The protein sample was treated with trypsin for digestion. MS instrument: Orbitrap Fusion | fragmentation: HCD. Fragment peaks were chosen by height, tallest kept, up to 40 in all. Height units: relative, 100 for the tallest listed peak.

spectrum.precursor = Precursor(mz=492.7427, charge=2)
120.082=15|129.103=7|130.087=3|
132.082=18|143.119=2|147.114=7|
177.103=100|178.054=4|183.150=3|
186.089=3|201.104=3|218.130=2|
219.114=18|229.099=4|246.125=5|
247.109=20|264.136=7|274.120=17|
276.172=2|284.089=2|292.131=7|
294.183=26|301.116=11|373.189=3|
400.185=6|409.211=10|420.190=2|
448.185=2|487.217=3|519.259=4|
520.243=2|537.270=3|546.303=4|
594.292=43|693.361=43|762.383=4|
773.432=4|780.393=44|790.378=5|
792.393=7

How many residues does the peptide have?
Length: 8 residues.

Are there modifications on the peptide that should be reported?
Yes. Modification entry: carbamidomethylation on the N-terminus.

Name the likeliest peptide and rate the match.
#1 (+57.02)-FSVGQDFK (good)

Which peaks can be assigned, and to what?
177.103 [a1], 780.393 [y7], 693.361 [y6], 594.292 [y5], 294.183 [y2], 274.120 [b2-18], 120.082 [F immonium], 301.116 [int(GQD)], 409.211 [y3], 129.103 [y1-18], 292.131 [b2], 264.136 [a2], 147.114 [y1], 400.185 [int(VGQD)], 762.383 [y7-18], 519.259 [y4-18], 373.189 [b3-18], 130.087 [y1-17], 537.270 [y4], 186.089 [int(GQ)], 276.172 [y2-18], 448.185 [int(GQDF)], 520.243 [y4-17]

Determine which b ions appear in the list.
b2.

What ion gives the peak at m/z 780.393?
m/z 780.393 represents y7, namely the last 7 residues (SVGQDFK), charge 1+.

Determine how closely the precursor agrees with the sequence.
Calculated m/z 492.7429 implies an error of -0.4 ppm.

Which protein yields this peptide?
DNA-binding protein HU-alpha (hup, Q1Q4Q2, Kuenenia stuttgartiensis), residues 79 to 86.